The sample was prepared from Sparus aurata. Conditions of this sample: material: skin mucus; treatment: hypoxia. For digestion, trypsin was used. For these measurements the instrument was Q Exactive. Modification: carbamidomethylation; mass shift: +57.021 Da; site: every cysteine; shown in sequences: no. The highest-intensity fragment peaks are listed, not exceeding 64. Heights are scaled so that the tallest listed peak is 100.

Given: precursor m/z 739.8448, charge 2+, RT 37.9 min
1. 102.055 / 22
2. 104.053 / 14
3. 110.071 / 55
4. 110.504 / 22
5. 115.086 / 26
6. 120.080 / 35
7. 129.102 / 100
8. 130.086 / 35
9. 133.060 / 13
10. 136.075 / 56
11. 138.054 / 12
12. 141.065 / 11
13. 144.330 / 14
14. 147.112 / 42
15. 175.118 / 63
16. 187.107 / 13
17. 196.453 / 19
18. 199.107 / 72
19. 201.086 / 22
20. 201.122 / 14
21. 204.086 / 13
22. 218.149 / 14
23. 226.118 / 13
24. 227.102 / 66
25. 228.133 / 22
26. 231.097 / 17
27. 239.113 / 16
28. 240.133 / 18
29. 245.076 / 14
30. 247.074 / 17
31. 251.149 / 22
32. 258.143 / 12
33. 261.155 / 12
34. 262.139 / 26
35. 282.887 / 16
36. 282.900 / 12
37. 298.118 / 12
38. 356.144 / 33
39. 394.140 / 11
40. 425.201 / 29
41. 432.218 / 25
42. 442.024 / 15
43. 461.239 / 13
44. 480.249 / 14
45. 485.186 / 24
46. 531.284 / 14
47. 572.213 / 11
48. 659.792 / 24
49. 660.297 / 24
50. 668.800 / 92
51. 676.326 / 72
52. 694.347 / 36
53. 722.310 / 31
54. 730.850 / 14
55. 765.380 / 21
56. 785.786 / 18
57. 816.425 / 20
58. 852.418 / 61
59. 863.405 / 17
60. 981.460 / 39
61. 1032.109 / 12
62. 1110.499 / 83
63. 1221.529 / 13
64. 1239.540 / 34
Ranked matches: {"AAPEEESAYVAGER": "very strong, 99%"}
Mods: none
Monoisotopic mass: 1477.6685 Da
Organism: Sparus aurata
Measured neutral mass: 1477.675 Da
Residues the ladder does not order: A11-E13
Labelled peaks:
1. 102.055 / 22 = imm E
2. 104.053 / 14 = unknown
3. 110.071 / 55 = unknown
4. 110.504 / 22 = unknown
5. 115.086 / 26 = a2
6. 120.080 / 35 = unknown
7. 129.102 / 100 = unknown
8. 130.086 / 35 = unknown
9. 133.060 / 13 = unknown
10. 136.075 / 56 = imm Y
11. 138.054 / 12 = unknown
12. 141.065 / 11 = unknown
13. 144.330 / 14 = unknown
14. 147.112 / 42 = unknown
15. 175.118 / 63 = y1
16. 187.107 / 13 = unknown
17. 196.453 / 19 = unknown
18. 199.107 / 72 = unknown
19. 201.086 / 22 = unknown
20. 201.122 / 14 = unknown
21. 204.086 / 13 = unknown
22. 218.149 / 14 = unknown
23. 226.118 / 13 = unknown
24. 227.102 / 66 = unknown
25. 228.133 / 22 = int. VAG
26. 231.097 / 17 = unknown
27. 239.113 / 16 = unknown
28. 240.133 / 18 = b3
29. 245.076 / 14 = unknown
30. 247.074 / 17 = unknown
31. 251.149 / 22 = unknown
32. 258.143 / 12 = unknown
33. 261.155 / 12 = unknown
34. 262.139 / 26 = unknown
35. 282.887 / 16 = unknown
36. 282.900 / 12 = unknown
37. 298.118 / 12 = unknown
38. 356.144 / 33 = int. PEE
39. 394.140 / 11 = unknown
40. 425.201 / 29 = unknown
41. 432.218 / 25 = y4
42. 442.024 / 15 = unknown
43. 461.239 / 13 = unknown
44. 480.249 / 14 = unknown
45. 485.186 / 24 = int. PEEE
46. 531.284 / 14 = y5
47. 572.213 / 11 = int. PEEES
48. 659.792 / 24 = y12-18(2+)
49. 660.297 / 24 = y12-18(2+) isotope
50. 668.800 / 92 = y12(2+)
51. 676.326 / 72 = unknown
52. 694.347 / 36 = y6
53. 722.310 / 31 = unknown
54. 730.850 / 14 = unknown
55. 765.380 / 21 = y7
56. 785.786 / 18 = unknown
57. 816.425 / 20 = unknown
58. 852.418 / 61 = y8
59. 863.405 / 17 = unknown
60. 981.460 / 39 = y9
61. 1032.109 / 12 = unknown
62. 1110.499 / 83 = y10
63. 1221.529 / 13 = y11-18
64. 1239.540 / 34 = y11